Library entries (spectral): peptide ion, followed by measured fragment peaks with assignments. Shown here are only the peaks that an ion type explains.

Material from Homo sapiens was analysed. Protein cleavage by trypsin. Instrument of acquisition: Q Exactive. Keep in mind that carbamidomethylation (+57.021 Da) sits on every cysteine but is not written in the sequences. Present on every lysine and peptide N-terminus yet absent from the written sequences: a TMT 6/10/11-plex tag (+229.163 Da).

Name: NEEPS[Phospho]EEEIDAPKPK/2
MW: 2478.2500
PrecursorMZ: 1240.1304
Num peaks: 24
230.170 100 tag ion
316.217 9 a1+
344.212 34 b1+
376.275 11 y1+
445.259 25 a2+
455.318 10 y2-H2O+
473.255 56 b2+
473.327 98 y2+
526.354 19 APK internal
574.302 37 a3+
585.271 4 b3-NH3+
602.296 89 b3+
699.350 4 b4+
768.371 10 b5-H3PO4+
830.586 7 y3+
897.412 5 b6-H3PO4+
927.636 38 y4+
998.673 46 y5+
1026.455 6 b7-H3PO4+
1113.699 7 y6+
1155.498 8 b8-H3PO4+
1226.782 3 y7+
1383.605 18 b10-H3PO4+
1454.633 4 b11-H3PO4+
Reliability: almost certain